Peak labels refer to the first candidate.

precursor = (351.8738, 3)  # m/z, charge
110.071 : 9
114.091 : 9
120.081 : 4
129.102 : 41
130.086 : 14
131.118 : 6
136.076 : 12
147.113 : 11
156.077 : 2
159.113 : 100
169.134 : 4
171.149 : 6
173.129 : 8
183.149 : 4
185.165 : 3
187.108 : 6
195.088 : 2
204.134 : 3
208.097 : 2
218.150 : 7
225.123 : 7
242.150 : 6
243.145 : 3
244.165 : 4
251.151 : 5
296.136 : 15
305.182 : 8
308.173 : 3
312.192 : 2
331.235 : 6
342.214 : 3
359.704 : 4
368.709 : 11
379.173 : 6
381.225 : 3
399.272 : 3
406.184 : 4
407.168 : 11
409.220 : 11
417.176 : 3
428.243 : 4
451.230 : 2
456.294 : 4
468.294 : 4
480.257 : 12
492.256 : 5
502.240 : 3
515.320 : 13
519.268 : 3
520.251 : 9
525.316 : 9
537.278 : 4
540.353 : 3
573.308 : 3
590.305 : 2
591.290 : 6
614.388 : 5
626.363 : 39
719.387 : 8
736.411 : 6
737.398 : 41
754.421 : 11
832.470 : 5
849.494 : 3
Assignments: 147.11 -> y1 +K, 218.15 -> y2 +A, 331.24 -> y3 +L, 468.29 -> y4 +H, 525.32 -> y5 +G, 626.36 -> y6 +T, 754.42 -> y7 +Q, 187.11 -> b2 +SV, 129.10 -> y1-H2O, 130.09 -> y1-NH3, 736.41 -> y7-H2O, 737.40 -> y7-NH3, 368.71 -> y7-H2O++, 849.49 -> y8-H2O, 159.11 -> a2, 195.09 -> internal GH, 242.15 -> internal IQ, 251.15 -> internal HL, 296.14 -> internal TGH, 308.17 -> internal GHL, 409.22 -> internal TGHL, 110.07 -> H immonium
Peptide candidates:
1. SVIQTGHLAK (prob. 0.99)
Mods: none; Calculated monoisotopic mass: 1052.5978 Da; Mass error: +1.6 ppm; Intensity explained: 63%; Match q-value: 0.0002; Protein: Leucine-rich repeat-containing protein 31 (LRRC31, Q6UY01); Position in protein: 444-453; Protein's organism: Homo sapiens; Order taken from the database: S1-V2
Looks chimeric with: VVNKVPLTGK (3+), giving 204.13 -> y2, 305.18 -> y3, 515.32 -> y5, 540.35 -> b5, 614.39 -> y6

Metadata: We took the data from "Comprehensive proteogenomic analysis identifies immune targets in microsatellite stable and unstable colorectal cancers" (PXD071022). This sample is of Homo sapiens origin. Experimental condition: material: primary tumor tissue (colon); clinical group: colorectal adenocarcinoma; extract: HLA class I peptides (W6/32 immunoprecipitation). The workflow contained no protease digestion step. Source instrument: Orbitrap Ascend.